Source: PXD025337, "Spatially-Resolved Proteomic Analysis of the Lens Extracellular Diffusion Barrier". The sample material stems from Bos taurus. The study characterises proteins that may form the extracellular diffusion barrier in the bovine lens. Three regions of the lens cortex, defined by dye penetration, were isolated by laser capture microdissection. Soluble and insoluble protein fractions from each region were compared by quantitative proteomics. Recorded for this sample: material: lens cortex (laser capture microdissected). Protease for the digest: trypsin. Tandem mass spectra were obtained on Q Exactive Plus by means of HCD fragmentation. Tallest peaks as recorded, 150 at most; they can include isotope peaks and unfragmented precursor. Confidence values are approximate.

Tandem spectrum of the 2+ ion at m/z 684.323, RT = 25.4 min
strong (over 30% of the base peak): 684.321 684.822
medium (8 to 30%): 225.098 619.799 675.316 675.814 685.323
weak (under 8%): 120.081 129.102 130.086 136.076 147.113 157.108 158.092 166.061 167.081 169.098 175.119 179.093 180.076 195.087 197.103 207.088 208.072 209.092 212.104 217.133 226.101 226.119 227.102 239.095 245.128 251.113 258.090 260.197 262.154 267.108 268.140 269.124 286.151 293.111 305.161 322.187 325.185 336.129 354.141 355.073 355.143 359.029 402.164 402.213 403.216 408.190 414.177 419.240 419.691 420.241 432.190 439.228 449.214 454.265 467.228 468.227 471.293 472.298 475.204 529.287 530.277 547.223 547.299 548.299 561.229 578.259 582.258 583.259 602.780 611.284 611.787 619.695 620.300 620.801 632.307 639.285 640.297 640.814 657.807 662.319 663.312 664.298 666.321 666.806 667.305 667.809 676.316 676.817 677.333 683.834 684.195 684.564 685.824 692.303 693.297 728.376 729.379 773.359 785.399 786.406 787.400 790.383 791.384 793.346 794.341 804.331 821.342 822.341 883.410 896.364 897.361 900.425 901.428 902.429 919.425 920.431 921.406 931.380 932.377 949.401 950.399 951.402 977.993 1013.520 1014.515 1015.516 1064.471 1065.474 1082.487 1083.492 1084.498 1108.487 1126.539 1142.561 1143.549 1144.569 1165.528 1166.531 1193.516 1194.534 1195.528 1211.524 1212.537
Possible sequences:
- ERYENEQPFR - 99%
Chemical formula: C59H86N18O20
Bonds covered: 9 of 9
Source protein: Phakinin (BFSP2, Q28177)
Protein positions: 190-199
Taxon: Bos taurus
Measured neutral mass: 1366.631 Da
Residues whose order the peaks leave open: none
Assigned peaks:
Imm-F 120.081
Imm-Y 136.076
y1-H2O 157.108
y1-NH3 158.092
y1 175.119
int(PF-CO) 217.133
int(QP) 226.119
int(PF) 245.128
b2-H2O 268.140
b2-NH3 269.124
b2 286.151
int(YE) 293.111
y2-NH3 305.161
y2 322.187
y3-NH3 402.213
y3-NH3 M+1 403.216
y3 419.240
y3 M+1 420.241
b3-NH3 432.190
b3 449.214
b7^2 475.204
y4-H2O 529.287
y4-NH3 530.277
y4 547.299
y4 M+1 548.299
b4-NH3 561.229
b4 578.259
y9-NH3^2 611.284
y9-NH3^2 M+1 611.787
y9^2 619.799
y9^2 M+1 620.300
y9^2 M+2 620.801
parent-H2O^2 675.316
parent-H2O^2 M+1 675.814
parent-H2O^2 M+2 676.316
parent-H2O^2 M+3 676.817
parent^2 684.321
parent^2 M+1 684.822
parent^2 M+2 685.323
parent^2 M+3 685.824
b5 692.303
y6-NH3 773.359
y6 790.383
y6 M+1 791.384
a6 793.346
b6 821.342
b6 M+1 822.341
y7 919.425
y7 M+1 920.431
a7 921.406
b7 949.401
b7 M+1 950.399
b7 M+2 951.402
y8-H2O 1064.471
y8-H2O M+1 1065.474
y8 1082.487
y8 M+1 1083.492
y8 M+2 1084.498
a9 1165.528
a9 M+1 1166.531
b9 1193.516